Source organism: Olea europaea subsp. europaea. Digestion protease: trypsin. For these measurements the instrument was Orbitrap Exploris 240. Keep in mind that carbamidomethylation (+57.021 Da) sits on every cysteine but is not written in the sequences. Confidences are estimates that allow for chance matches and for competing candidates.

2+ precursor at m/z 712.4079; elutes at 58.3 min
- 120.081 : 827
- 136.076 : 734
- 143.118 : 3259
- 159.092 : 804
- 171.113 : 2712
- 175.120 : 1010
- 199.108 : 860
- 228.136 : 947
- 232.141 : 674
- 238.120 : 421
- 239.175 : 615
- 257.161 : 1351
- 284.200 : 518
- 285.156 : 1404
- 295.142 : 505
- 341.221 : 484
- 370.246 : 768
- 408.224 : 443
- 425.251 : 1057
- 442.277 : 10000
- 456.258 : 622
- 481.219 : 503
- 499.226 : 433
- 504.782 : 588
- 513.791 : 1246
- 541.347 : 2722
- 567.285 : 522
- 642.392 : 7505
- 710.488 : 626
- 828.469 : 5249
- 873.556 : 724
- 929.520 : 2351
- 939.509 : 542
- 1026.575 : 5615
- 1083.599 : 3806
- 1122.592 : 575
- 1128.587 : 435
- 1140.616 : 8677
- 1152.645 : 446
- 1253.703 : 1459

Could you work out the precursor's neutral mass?
1422.801 Da; that is (m/z − 1.00728) times 2.

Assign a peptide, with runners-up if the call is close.
1. GLLGGPTWTVPLGR [0.99]

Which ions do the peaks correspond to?
a2 143.118, imm W 159.092, b2 171.113, y1 175.120, internal-PT 199.108, internal-LGG 228.136, y2 232.141, b3 284.200, b4 341.221, y4-NH3 425.251, y4 442.277, y8-H2O++ 456.258, y9-H2O++ 504.782, y9++ 513.791, y5 541.347, y6 642.392, y7 828.469, y8 929.520, y9 1026.575, y10 1083.599, y11 1140.616, y12 1253.703